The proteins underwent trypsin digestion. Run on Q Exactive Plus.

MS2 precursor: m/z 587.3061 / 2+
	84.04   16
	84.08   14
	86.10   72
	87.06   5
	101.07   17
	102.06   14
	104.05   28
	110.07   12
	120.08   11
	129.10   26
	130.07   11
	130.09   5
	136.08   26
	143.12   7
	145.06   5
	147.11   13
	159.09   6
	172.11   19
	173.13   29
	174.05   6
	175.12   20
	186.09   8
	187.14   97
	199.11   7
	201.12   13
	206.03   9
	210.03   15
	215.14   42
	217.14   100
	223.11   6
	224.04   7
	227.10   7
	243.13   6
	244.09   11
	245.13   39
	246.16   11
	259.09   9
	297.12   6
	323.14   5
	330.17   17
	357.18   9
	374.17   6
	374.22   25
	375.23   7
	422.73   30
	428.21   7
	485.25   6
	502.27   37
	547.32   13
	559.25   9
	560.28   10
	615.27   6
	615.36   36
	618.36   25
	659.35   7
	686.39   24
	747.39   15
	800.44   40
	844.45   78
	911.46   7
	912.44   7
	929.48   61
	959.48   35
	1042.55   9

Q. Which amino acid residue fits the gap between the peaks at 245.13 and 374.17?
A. A residue mass of 129.04, that of glutamate (E), matches the observed gap of 129.04.

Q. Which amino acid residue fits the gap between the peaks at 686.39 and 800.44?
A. The two peaks differ by 114.05; this matches asparagine (N), residue mass 114.04.

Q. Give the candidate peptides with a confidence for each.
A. MLENALQGAAR, firm

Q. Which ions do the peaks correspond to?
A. 175.12 is y1, 246.16 is y2, 374.22 is y4, 502.27 is y5, 615.36 is y6, 686.39 is y7, 800.44 is y8, 929.48 is y9, 1042.55 is y10, 245.13 is b2, 374.17 is b3, 559.25 is b5, 485.25 is y5-NH3, 911.46 is y9-H2O, 912.44 is y9-NH3, 217.14 is a2, 186.09 is int(NA), 215.14 is int(LE-CO), 243.13 is int(LE), 244.09 is int(EN), 428.21 is int(LENA), 84.04 is imm E-H2O, 86.10 is imm L/I, 87.06 is imm N, 101.07 is imm Q, 102.06 is imm E, 104.05 is imm M